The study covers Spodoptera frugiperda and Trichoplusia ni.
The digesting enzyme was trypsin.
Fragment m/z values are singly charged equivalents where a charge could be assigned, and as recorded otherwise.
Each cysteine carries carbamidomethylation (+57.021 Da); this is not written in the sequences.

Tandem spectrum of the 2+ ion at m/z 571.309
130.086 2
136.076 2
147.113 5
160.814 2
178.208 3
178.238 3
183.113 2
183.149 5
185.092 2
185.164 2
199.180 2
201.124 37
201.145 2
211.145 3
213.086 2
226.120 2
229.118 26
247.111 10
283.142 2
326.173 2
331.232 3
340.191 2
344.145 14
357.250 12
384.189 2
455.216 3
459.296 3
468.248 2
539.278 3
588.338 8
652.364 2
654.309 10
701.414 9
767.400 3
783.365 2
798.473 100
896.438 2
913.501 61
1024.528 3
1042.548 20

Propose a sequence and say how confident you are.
{"VEDPLEQAIK": "secure, 99%"}

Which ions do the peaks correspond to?
147.11 -> y1+ +K; 331.23 -> y3+ +AI; 459.30 -> y4+ +Q; 588.34 -> y5+ +E; 701.41 -> y6+ +L; 798.47 -> y7+ +P; 913.50 -> y8+ +D; 1042.55 -> y9+ +E; 229.12 -> b2+ +VE; 344.15 -> b3+ +D; 130.09 -> y1-NH3+; 1024.53 -> y9-H2O+; 201.12 -> a2+; 183.15 -> int PL-CO; 185.09 -> int DP-CO; 211.15 -> int PL; 213.09 -> int DP; 326.17 -> int DPL; 455.22 -> int EDPL; 468.25 -> int PLEQ; 652.36 -> int PLEQAI

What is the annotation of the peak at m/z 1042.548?
mz=1042.548; ion=y9+; description=the last 9 residues (EDPLEQAIK), charge 1+

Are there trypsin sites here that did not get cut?
There are none.

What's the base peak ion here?
For m/z 798.473, the assignment is y7+: the last 7 residues (PLEQAIK), charge 1+.

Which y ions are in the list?
y1, y3, y4, y5, y6, y7, y8 and y9.